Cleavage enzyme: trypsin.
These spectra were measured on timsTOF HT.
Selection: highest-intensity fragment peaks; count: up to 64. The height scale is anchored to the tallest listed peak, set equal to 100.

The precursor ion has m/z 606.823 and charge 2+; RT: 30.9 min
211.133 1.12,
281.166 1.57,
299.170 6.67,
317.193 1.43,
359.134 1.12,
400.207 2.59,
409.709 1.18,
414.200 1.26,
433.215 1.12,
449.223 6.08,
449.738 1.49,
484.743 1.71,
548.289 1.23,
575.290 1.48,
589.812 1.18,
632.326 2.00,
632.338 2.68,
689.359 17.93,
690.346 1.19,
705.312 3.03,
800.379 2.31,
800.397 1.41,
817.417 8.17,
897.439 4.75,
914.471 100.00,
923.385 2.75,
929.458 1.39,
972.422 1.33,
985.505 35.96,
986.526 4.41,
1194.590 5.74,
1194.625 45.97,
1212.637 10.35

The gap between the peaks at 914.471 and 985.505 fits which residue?
Difference 71.034, in line with alanine (A) (residue mass 71.037).

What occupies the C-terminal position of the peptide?
That is arginine (R).

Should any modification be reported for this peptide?
Modifications to report: none.

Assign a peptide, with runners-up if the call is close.
QVAPQGSEQIR
Estimated confidence: confident, 99%

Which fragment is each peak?
299.170 (b3); 400.207 (y7-H2O^2+); 449.223 (y8-NH3^2+); 484.743 (y9-NH3^2+); 632.338 (y5); 689.359 (y6); 800.397 (y7-NH3); 817.417 (y7); 897.439 (y8-NH3); 914.471 (y8); 985.505 (y9); 1212.637 (p)

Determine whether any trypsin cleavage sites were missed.
No missed sites.

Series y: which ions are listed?
y5, y6, y7, y8 and y9.